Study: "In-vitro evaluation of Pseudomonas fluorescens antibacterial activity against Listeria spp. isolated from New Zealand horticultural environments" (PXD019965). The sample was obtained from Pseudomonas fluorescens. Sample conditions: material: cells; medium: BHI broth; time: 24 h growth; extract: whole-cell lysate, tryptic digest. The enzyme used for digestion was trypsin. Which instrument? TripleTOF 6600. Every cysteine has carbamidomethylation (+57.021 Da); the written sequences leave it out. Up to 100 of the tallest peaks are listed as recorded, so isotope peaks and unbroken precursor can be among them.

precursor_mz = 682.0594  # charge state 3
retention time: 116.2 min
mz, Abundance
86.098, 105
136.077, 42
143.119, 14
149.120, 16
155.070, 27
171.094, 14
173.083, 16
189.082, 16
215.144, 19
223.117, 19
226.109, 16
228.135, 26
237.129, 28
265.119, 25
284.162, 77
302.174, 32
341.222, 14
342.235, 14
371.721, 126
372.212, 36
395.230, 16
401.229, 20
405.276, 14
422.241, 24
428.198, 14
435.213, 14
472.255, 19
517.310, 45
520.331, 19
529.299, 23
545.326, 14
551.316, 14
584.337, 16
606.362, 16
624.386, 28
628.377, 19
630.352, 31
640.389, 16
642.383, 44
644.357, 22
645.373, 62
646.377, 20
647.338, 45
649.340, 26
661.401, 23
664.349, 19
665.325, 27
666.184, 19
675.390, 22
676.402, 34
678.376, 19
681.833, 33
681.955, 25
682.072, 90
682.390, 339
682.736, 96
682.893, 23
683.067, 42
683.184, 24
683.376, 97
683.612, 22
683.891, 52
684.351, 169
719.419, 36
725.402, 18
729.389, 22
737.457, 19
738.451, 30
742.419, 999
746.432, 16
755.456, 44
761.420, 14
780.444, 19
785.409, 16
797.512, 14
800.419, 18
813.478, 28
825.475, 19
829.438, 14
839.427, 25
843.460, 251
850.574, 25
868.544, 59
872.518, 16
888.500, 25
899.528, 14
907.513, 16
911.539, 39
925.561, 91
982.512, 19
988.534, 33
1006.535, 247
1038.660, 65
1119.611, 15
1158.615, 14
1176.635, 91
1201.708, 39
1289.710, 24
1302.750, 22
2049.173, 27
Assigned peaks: 742.419 (y(7)), 843.460 (y(8)), 1006.535 (y(9)), 371.721 (y(7)++), 86.098 (Imm-L/I), 1176.635 (y(11)), 925.561 (b(9)), 284.162 (b(3)-H2O), 1038.660 (b(10)), 645.373 (y(6)), 868.544 (b(8)), 517.310 (y(5)), 642.383 (b(6)), 755.456 (b(7)), 136.077 (Imm-Y), 1201.708 (b(11)), 676.402 (parent-NH3+++), 988.534 (y(9)-H2O), 302.174 (b(3)), 738.451 (b(7)-NH3), 813.478 (y(15)-H2O++), 228.135 (int(VQ)), 265.119 (int(YT)), 1289.710 (y(12)), 422.241 (y(8)++), 529.299 (b(5)), 1302.750 (b(12)), 646.377 (y(6) isotope), 737.457 (b(7)-H2O), 725.402 (y(7)-NH3), 1119.611 (y(10)), 551.316 (y(10)-H2O++), 1158.615 (y(11)-H2O)
First choice: STLVQLLLGLYTPQAGTIR (0.90)
PTMs: none
Chemical formula: C93H158N24O27
Explained intensity: 57%
Observed mass: 2043.156 Da
Order not fixed by the main ion series: S1-L3, V4-Q5, A15-R19